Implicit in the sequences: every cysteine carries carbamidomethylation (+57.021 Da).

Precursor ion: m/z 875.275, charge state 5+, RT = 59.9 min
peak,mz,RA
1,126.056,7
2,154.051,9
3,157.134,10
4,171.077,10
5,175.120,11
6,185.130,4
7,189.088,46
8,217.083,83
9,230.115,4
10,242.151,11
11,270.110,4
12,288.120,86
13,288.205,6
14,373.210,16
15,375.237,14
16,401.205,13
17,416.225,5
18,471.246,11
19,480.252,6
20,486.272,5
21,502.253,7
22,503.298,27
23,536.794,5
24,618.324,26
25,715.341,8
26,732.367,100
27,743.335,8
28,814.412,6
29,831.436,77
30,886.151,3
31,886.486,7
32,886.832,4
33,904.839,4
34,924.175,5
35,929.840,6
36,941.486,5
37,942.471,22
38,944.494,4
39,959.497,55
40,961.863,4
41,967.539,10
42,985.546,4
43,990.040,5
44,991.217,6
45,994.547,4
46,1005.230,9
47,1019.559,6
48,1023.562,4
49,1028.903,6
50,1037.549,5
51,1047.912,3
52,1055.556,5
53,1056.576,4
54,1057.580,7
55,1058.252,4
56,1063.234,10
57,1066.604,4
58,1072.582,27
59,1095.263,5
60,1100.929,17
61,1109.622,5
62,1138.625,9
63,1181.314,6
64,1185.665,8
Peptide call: SEAITSVDDAIRKLVQLSSKEKIWTQEMLLQVNDQSLR 90%
Modifications: none; Calculated mass: 4371.3108 Da; Intensity explained: 83%; Protein match: Epidermal growth factor receptor kinase substrate 8-like protein 2 (EPS8L2, Q9H6S3); Taxon: Homo sapiens; Neutral mass: 4371.339 Da
Interpreted peaks: 175.12 [y1 +R] | 288.21 [y2 +L] | 375.24 [y3 +S] | 503.30 [y4 +Q] | 618.32 [y5 +D] | 732.37 [y6 +N] | 831.44 [y7 +V] | 416.23 [y7^2+] | 959.50 [y8 +Q] | 480.25 [y8^2+] | 1072.58 [y9 +L] | 536.79 [y9^2+] | 1185.67 [y10 +L] | 217.08 [b2 +SE] | 288.12 [b3 +A] | 401.21 [b4 +I] | 502.25 [b5 +T] | 1019.56 [b27^3+] | 1063.23 [b28^3+ +M] | 1100.93 [b29^3+ +L] | 1138.63 [b30^3+ +L] | 1181.31 [b31^3+ +Q] | 486.27 [y4-NH3] | 715.34 [y6-NH3] | 814.41 [y7-NH3] | 941.49 [y8-H2O] | 942.47 [y8-NH3] | 471.25 [y8-H2O^2+] | 1055.56 [y9-NH3] | 270.11 [b3-H2O] | 189.09 [a2] | 373.21 [a4] | 157.13 [int. AI-CO] | 185.13 [int. AI] | 230.12 [int. TQ] | 242.15 [int. QL]

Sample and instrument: Sample organism: Homo sapiens. Proteolytic enzyme: trypsin. Tandem mass spectra were obtained by HCD.